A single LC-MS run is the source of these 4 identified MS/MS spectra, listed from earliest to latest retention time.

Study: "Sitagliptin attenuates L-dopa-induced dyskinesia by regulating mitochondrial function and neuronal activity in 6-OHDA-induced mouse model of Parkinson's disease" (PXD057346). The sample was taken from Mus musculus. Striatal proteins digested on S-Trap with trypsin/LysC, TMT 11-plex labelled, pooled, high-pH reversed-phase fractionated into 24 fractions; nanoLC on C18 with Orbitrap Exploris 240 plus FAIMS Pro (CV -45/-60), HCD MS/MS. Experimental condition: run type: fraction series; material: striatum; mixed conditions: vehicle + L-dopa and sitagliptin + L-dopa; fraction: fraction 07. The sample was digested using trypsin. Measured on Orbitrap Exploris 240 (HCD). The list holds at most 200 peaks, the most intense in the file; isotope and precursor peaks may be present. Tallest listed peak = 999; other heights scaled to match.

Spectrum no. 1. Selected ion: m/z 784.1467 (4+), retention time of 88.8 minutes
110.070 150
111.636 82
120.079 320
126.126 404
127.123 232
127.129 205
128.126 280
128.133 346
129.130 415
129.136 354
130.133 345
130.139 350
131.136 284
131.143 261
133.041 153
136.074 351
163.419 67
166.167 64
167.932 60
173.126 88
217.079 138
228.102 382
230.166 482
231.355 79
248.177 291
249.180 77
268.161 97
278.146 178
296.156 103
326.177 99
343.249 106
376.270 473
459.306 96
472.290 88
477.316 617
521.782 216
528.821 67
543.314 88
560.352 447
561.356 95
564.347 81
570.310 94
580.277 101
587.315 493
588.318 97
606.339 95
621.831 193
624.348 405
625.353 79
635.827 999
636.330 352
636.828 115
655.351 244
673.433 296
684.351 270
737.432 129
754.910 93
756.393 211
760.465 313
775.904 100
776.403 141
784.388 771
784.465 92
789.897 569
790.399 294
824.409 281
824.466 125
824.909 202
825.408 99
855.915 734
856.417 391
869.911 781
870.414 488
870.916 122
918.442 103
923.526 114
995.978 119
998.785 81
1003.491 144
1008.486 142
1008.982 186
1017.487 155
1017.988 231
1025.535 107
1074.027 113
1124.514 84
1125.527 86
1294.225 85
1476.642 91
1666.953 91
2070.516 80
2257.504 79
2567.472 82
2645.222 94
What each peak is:
| m/z | ion |
|---|---|
| 126.126 | reporter |
| 127.123 | reporter |
| 127.129 | reporter |
| 128.126 | reporter |
| 128.133 | reporter |
| 129.130 | reporter |
| 129.136 | reporter |
| 130.133 | reporter |
| 130.139 | reporter |
| 131.136 | reporter |
| 131.143 | reporter |
| 133.041 | imm C(cam) |
| 136.074 | imm Y |
| 230.166 | intact tag |
| 278.146 | internal PPT-H2O |
| 296.156 | internal PPT |
| 343.249 | b1 |
| 376.270 | y1 |
| 459.306 | y2-H2O |
| 472.290 | b2 |
| 477.316 | y2 |
| 521.782 | b7^2 |
| 560.352 | y3-CH4SO |
| 561.356 | y3-CH4SO iso1 |
| 570.310 | b8^2 |
| 587.315 | b3 |
| 588.318 | b3 iso1 |
| 606.339 | y3-H2O |
| 624.348 | y3 |
| 625.353 | y3 iso1 |
| 635.827 | b9^2 |
| 636.330 | b9^2 iso1 |
| 636.828 | b9^2 iso2 |
| 673.433 | y4-CH4SO |
| 684.351 | b10^2 |
| 737.432 | y4 |
| 760.465 | y5-CH4SO |
| 789.897 | b12^2 |
| 790.399 | b12^2 iso1 |
| 824.466 | y5 |
| 869.911 | b13^2 |
| 870.414 | b13^2 iso1 |
| 870.916 | b13^2 iso2 |
| 918.442 | b14^2 |
| 923.526 | y6-CH4SO |
| 1008.486 | b16-H2O^2 |
| 1008.982 | b16-H2O^2 iso1 |
| 1017.487 | b16^2 |
| 1017.988 | b16^2 iso1 |
| 1025.535 | b7-NH3 |
| 1074.027 | b17^2 |
Assignment: (tmt)-IEN(deam)GERLPMPPNC(cam)PPTLYSLM(ox)TK(tmt)
ID confidence: high
Lower-ranked matches: n/a

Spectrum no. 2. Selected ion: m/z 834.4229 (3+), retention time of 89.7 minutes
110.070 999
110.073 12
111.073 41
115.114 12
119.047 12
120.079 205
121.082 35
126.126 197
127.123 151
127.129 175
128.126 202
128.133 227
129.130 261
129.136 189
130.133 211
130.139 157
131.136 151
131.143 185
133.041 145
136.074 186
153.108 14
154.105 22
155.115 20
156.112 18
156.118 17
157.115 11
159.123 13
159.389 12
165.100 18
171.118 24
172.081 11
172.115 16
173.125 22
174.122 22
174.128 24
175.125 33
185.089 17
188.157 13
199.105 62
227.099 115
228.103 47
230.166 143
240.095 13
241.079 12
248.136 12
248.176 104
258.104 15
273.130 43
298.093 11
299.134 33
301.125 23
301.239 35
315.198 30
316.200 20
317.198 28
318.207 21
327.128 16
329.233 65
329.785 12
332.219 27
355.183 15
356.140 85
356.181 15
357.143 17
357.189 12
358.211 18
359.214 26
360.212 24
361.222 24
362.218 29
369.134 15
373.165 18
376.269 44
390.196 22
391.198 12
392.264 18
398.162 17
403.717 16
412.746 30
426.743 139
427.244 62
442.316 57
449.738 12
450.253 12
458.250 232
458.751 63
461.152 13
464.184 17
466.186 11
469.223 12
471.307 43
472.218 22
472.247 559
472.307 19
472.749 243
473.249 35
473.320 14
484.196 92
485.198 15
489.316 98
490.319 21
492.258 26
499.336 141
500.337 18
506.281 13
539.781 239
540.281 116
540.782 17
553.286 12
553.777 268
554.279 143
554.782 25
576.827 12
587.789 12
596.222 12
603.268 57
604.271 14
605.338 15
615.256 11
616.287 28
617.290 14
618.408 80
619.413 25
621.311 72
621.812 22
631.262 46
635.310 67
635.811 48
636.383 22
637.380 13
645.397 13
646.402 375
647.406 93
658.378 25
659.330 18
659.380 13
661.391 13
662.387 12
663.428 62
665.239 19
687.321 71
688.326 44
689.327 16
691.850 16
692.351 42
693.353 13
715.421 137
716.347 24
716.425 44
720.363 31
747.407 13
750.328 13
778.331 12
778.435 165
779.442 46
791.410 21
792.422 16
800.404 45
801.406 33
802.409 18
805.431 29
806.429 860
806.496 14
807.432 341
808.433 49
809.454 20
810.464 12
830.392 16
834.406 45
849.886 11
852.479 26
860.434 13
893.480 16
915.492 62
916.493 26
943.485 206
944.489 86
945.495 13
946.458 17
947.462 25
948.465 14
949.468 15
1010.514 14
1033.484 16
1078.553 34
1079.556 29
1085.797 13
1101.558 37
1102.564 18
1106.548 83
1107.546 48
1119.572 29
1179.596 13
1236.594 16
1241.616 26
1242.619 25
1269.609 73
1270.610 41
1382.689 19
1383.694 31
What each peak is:
| m/z | ion |
|---|---|
| 110.070 | imm H |
| 111.073 | imm H iso1 |
| 120.079 | imm F |
| 121.082 | imm F iso1 |
| 126.126 | reporter |
| 127.123 | reporter |
| 127.129 | reporter |
| 128.126 | reporter |
| 128.133 | reporter |
| 129.130 | reporter |
| 129.136 | reporter |
| 130.133 | reporter |
| 130.139 | reporter |
| 131.136 | reporter |
| 131.143 | reporter |
| 133.041 | imm C(cam) |
| 136.074 | imm Y |
| 199.105 | internal PE-CO |
| 227.099 | internal PE |
| 230.166 | intact tag |
| 240.095 | internal EQ-H2O |
| 258.104 | internal EQ |
| 273.130 | internal HY-CO |
| 298.093 | internal C(cam)H |
| 299.134 | internal YY-CO |
| 301.125 | internal HY |
| 301.239 | a1 |
| 327.128 | internal YY |
| 329.233 | b1 |
| 356.140 | internal PEE |
| 357.143 | internal PEE iso1 |
| 376.269 | y1 |
| 442.316 | b2 |
| 461.152 | internal C(cam)HY |
| 464.184 | internal HYY |
| 469.223 | internal LPEE |
| 471.307 | y2-H2O |
| 472.247 | b6^2 |
| 472.307 | y2-H2O iso1 |
| 472.749 | b6^2 iso1 |
| 473.249 | b6^2 iso2 |
| 484.196 | internal PEEQ |
| 485.198 | internal PEEQ iso1 |
| 489.316 | y2 |
| 490.319 | y2 iso1 |
| 499.336 | b3 |
| 500.337 | b3 iso1 |
| 553.777 | b7^2 |
| 554.279 | b7^2 iso1 |
| 554.782 | b7^2 iso2 |
| 618.408 | a4 |
| 619.413 | a4 iso1 |
| 631.262 | internal PEEQF |
| 635.310 | b8^2 |
| 635.811 | b8^2 iso1 |
| 636.383 | y3 |
| 646.402 | b4 |
| 647.406 | b4 iso1 |
| 687.321 | y14^3 |
| 691.850 | b9^2 |
| 747.407 | y4-NH3 |
| 778.435 | a5 |
| 779.442 | a5 iso1 |
| 806.429 | b5 |
| 807.432 | b5 iso1 |
| 808.433 | b5 iso2 |
| 893.480 | y5 |
| 915.492 | a6 |
| 916.493 | a6 iso1 |
| 943.485 | b6 |
| 944.489 | b6 iso1 |
| 945.495 | b6 iso2 |
| 1078.553 | a7 |
| 1079.556 | a7 iso1 |
| 1101.558 | y7-H2O |
| 1102.564 | y7-H2O iso1 |
| 1106.548 | b7 |
| 1107.546 | b7 iso1 |
| 1119.572 | y7 |
| 1241.616 | a8 |
| 1242.619 | a8 iso1 |
| 1269.609 | b8 |
| 1270.610 | b8 iso1 |
| 1382.689 | b9 |
| 1383.694 | b9 iso1 |
Assignment: (tmt)-VLGFC(cam)HYYLPEEQFP(ox)K(tmt)
ID confidence: fairly high
Lower-ranked matches: n/a

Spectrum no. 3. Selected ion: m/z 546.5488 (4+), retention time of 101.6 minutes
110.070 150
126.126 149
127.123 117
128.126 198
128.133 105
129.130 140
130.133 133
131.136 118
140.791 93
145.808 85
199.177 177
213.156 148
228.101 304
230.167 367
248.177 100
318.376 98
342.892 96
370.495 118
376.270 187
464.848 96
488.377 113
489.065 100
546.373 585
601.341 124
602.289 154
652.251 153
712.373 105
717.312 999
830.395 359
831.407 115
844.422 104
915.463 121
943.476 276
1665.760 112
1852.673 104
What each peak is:
| m/z | ion |
|---|---|
| 126.126 | reporter |
| 127.123 | reporter |
| 128.126 | reporter |
| 128.133 | reporter |
| 129.130 | reporter |
| 130.133 | reporter |
| 131.136 | reporter |
| 213.156 | internal LV |
| 230.167 | intact tag |
| 376.270 | y1 |
| 601.341 | y3 |
| 602.289 | b3 |
| 712.373 | y4-NH3 |
| 717.312 | b4 |
| 830.395 | b5 |
| 844.422 | y5 |
| 915.463 | y6 |
| 943.476 | b6 |
Assignment: (tmt)-EQDDLLVLLADQD(-h2o)QK(tmt)
ID confidence: fairly high
Lower-ranked matches: n/a

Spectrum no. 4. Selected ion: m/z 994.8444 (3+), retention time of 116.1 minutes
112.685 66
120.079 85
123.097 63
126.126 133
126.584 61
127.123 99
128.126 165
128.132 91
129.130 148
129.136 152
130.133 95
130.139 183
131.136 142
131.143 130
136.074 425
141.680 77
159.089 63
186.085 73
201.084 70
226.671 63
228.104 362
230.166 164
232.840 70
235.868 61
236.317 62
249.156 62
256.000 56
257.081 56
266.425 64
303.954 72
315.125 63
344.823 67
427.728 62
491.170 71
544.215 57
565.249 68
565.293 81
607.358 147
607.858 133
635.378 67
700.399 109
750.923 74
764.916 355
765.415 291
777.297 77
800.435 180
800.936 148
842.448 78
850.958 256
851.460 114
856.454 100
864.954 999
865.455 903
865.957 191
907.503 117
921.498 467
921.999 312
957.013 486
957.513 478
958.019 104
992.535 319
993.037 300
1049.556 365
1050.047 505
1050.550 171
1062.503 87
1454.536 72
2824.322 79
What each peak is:
| m/z | ion |
|---|---|
| 126.126 | reporter |
| 127.123 | reporter |
| 128.126 | reporter |
| 128.132 | reporter |
| 129.130 | reporter |
| 129.136 | reporter |
| 130.133 | reporter |
| 130.139 | reporter |
| 131.136 | reporter |
| 131.143 | reporter |
| 136.074 | imm Y |
| 159.089 | imm W |
| 186.085 | internal AN |
| 201.084 | internal EA |
| 230.166 | intact tag |
| 315.125 | internal QAD |
| 607.358 | b7^2 |
| 607.858 | b7^2 iso1 |
| 700.399 | b8^2 |
| 764.916 | b9^2 |
| 765.415 | b9^2 iso1 |
| 800.435 | b10^2 |
| 800.936 | b10^2 iso1 |
| 856.454 | b6 |
| 864.954 | b11^2 |
| 865.455 | b11^2 iso1 |
| 865.957 | b11^2 iso2 |
| 921.498 | b12^2 |
| 921.999 | b12^2 iso1 |
| 957.013 | b13^2 |
| 957.513 | b13^2 iso1 |
| 958.019 | b13^2 iso2 |
| 992.535 | b14^2 |
| 993.037 | b14^2 iso1 |
| 1049.556 | b15^2 |
Assignment: (tmt)-LLNNGDK(tmt)WEAEIAANIQADYLY
ID confidence: fairly high
Lower-ranked matches: n/a